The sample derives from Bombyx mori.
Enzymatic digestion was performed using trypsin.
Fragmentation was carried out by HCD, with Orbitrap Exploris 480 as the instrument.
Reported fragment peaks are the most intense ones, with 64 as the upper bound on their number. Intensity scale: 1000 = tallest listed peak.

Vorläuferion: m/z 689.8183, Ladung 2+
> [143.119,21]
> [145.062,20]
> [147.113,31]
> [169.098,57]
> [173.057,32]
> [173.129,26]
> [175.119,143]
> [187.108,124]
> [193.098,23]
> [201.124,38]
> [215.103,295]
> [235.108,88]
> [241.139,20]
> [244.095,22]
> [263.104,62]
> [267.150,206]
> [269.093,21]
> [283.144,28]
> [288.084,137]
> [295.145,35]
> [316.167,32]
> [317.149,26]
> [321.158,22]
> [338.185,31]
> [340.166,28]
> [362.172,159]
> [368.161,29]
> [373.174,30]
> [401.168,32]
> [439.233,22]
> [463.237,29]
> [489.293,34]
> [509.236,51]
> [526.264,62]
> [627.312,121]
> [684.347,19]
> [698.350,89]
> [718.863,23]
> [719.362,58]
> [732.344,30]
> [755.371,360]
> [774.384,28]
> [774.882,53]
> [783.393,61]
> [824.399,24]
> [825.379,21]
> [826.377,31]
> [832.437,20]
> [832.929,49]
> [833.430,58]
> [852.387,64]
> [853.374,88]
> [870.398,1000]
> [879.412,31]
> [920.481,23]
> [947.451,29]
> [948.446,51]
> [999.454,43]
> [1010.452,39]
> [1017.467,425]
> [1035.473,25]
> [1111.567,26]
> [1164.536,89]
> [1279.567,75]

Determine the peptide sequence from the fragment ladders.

Precursor: m/z 689.8183; charge: 2+; neutral mass: 1377.622 Da.

y ladder, read from the C-terminal end, beginning with water plus a proton (19.018):
y1 175.119: +156.101 = R
y2 338.185: +163.066 = Y
y3 439.233: +101.048 = T
y4 526.264: +87.031 = S
y5 627.312: +101.048 = T
y6 698.350: +71.038 = A
y7 755.371: +57.021 = G
y8 870.398: +115.027 = D
y9 1017.467: +147.069 = F
y10 1164.536: +147.069 = F
y11 1279.567: +115.031 = D
From the last y ion up to MH+: 99.06 = V

b ladder, starting at 1.007 for a proton, read from the N-terminus:
b2 215.103: +214.096 = a gap that fits D + V (order open)
b3 362.172: +147.069 = F
b4 509.236: +147.064 = F
b(n) 853.374: +344.138 = a gap, not read here

With a calculated mass of 1377.620 Da, VDFFDGATSTYR is the matched peptide.

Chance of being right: 0.99
Ions assigned: 145.062 -> int. DG-28 | 173.057 -> int. DG | 175.119 -> y1 | 187.108 -> a2 | 215.103 -> b2 | 235.108 -> int. DF-28 | 244.095 -> int. DGA | 263.104 -> int. DF | 267.150 -> int. FF-28 | 295.145 -> int. FF | 317.149 -> int. GATS | 321.158 -> y2-17 | 338.185 -> y2 | 362.172 -> b3 | 439.233 -> y3 | 509.236 -> b4 | 526.264 -> y4 | 627.312 -> y5 | 698.350 -> y6 | 755.371 -> y7 | 825.379 -> a8 | 852.387 -> y8-18 | 853.374 -> b8 | 870.398 -> y8 | 999.454 -> y9-18 | 1017.467 -> y9 | 1164.536 -> y10 | 1279.567 -> y11